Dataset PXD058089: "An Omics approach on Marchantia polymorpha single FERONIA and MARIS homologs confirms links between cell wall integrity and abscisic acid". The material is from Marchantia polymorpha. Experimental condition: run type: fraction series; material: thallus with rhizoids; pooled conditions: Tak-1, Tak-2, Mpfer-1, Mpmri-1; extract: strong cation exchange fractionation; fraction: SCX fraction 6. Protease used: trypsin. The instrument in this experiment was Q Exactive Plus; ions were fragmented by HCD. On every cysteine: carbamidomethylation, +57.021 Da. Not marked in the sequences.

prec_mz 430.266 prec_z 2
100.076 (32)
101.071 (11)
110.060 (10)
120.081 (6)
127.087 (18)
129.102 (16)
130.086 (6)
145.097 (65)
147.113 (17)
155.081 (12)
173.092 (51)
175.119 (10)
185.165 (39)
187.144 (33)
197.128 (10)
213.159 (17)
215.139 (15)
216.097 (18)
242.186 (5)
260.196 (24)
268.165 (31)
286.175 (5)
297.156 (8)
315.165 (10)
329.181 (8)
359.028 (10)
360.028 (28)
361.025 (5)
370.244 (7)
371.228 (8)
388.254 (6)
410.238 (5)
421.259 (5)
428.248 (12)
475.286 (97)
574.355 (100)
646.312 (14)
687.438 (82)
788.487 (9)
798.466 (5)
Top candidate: ATLVSQLK - very strong
Modifications: none | Chemical formula: C38H70N10O12 | Share of listed intensity explained: 84% | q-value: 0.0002 | Measured neutral mass: 858.517 Da
Assigned peaks:
101.071 immonium Q
129.102 y1-18
130.086 y1-17
145.097 a2
147.113 y1
155.081 b2-18
173.092 b2
185.165 LV-28 internal
187.144 TL-28 internal
197.128 TL-18 internal
213.159 LV internal
215.139 TL internal
216.097 SQ internal
242.186 y2-18
260.196 y2
268.165 b3-18
286.175 b3
297.156 VSQ-18 internal
315.165 VSQ internal
329.181 SQL internal
370.244 y3-18
371.228 y3-17
388.254 y3
421.259 prec-18(2+)
428.248 LVSQ internal
475.286 y4
574.355 y5
687.438 y6
788.487 y7